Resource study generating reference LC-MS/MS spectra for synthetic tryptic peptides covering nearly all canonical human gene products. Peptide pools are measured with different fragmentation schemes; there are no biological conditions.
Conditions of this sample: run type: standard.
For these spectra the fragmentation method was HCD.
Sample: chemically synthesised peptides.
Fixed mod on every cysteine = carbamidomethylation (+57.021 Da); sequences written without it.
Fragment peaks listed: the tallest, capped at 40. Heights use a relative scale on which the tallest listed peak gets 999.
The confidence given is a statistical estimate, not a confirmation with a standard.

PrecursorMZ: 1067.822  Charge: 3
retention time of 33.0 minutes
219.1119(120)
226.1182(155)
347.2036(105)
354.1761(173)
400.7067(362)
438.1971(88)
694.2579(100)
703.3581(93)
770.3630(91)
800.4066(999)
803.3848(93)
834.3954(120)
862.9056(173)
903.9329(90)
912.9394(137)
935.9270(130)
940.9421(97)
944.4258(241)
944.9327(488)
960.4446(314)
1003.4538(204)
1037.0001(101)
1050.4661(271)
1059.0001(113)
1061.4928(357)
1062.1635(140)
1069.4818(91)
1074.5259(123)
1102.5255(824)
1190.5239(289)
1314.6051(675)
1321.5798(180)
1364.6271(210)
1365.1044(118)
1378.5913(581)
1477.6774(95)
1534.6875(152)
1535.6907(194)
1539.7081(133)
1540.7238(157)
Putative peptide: FAAGQGAERDVPDPQQGVGMETCPPQMTAR (confident)
Formula: C132H209N41O46S3
Cleavages seen: 15 of 29
Stretches of unproven order: F1-A2, A3-D10, P12-D13, P14-Q15, P25-M27, T28-R30
Fragment annotation:
y3 +TAR	347.2036
y6 +PQM	703.3581
y7 +P	800.4066
y7^2	400.7067
y8 +C	960.4446
y9 +T	1061.4928
y10 +E	1190.5239
y11 +M	1321.5798
y12 +G	1378.5913
y13 +V	1477.6774
y14 +G	1534.6875
y17^2 +PQQ	944.4258
y19^2 +PD	1050.4661
b2 +FA	219.1119
b10	1003.4538
b11 +V	1102.5255
b13 +PD	1314.6051
b15 +PQ	1539.7081
b15^2	770.3630
b16^2 +Q	834.3954
b17^2 +G	862.9056
b19^2 +VG	940.9421
y17-NH3^2	935.9270
b18-NH3^2	903.9329
a11	1074.5259
parent-NH3^3	1062.1635
internal PQ	226.1182
internal PQQ	354.1761
internal PDPQ	438.1971
y17^2 M+1	944.9327
y14 M+1	1535.6907
b15 M+1	1540.7238